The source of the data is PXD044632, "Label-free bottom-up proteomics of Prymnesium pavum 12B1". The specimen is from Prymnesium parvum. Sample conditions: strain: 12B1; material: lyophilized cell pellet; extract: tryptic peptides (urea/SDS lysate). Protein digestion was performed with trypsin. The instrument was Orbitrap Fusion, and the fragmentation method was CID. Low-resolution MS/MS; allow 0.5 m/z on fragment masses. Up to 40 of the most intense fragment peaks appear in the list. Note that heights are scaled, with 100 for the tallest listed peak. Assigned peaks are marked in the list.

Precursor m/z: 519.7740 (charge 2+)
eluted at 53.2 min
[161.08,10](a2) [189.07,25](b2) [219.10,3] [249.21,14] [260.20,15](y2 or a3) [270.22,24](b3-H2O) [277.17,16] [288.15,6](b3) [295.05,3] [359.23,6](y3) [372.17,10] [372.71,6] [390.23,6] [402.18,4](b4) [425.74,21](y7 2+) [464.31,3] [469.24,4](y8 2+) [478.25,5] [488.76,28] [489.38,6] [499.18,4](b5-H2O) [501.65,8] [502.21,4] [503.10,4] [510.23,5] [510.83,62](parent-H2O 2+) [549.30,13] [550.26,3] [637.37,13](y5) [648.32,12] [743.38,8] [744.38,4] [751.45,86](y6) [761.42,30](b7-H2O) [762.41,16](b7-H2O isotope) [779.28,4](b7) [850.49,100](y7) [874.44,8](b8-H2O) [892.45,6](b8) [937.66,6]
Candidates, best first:
#1 TSVNDYVIK [99%]
Precursor mass error: -5.7 ppm; Intensity explained: 73%; Bond coverage: 7 of 8; Protein's organism: Prymnesium parvum